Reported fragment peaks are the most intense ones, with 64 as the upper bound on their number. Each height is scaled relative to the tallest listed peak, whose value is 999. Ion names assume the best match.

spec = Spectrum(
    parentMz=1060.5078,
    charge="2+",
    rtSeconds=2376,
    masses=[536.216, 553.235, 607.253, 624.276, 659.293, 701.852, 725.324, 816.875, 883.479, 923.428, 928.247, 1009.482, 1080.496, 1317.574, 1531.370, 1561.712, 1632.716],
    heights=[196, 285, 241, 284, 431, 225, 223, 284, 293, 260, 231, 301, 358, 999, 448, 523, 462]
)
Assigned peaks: b12 at 1317.574 | b14 at 1561.712 | b15 at 1632.716 | b12^2 at 659.293 | b5 at 553.235 | b15^2 at 816.875 | b6 at 624.276 | b6-NH3 at 607.253 | b7 at 725.324 | b5-NH3 at 536.216
Suggested sequence: FGYNAATGKYEDLMAAGIID (0.90)
Modified residues: none; Calculated mass: 2118.9932 Da; Precursor error: +3.7 ppm; Explained intensity: 65%; Cleavages seen: 6 of 19; Neutral mass: 2119.001 Da; Cleavage: one end was not made by the enzyme; Residues whose order the peaks leave open: F1-A5, G8-D12, L13-M14, A16-D20

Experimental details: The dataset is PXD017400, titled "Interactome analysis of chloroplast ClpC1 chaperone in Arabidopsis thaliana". Species sampled: Arabidopsis thaliana. Recorded for this sample: material: rosette leaf, StrepTactin affinity eluate. Cleaved with trypsin. Acquisition was done on Q Exactive.